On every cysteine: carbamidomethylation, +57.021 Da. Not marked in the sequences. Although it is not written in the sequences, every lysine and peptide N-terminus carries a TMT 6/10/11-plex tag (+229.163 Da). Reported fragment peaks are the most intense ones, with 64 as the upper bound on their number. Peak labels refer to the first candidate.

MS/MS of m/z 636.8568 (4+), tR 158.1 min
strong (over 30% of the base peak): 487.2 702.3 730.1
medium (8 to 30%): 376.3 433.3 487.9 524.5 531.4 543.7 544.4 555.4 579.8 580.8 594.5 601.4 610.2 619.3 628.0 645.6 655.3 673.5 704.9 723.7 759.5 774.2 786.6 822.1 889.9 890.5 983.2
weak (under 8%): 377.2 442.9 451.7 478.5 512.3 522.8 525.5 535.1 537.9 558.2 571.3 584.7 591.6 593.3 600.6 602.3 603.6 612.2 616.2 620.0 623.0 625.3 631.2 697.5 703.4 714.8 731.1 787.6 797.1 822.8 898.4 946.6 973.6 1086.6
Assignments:
376.3,y1+
433.3,y2+
487.2,b3+ or y11+++
655.3,b4-H2O+
673.5,b4+
730.1,y11++
774.2,b5+
786.6,y12++
822.1,y13++
973.6,b7+
983.2,b16++
1086.6,b8+
Peptide call: ISGWTQALPDMVVSHLFGK, 99%
Molecular formula: C112[13C]8H188N26[15N]2O30S; Matched intensity: 35%; Bonds covered: 8 of 18; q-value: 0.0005; Protein match: Protein NDRG1 (NDRG1, Q92597); Protein's organism: Homo sapiens; Order not shown by the fragments: I1-W4, P9-L16

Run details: The sample is from Homo sapiens. Recorded for this sample: fraction: 17. The digesting enzyme was trypsin. How were the spectra acquired? On Orbitrap Fusion Lumos, using CID. The fragment scans are low resolution (about ±0.5 m/z).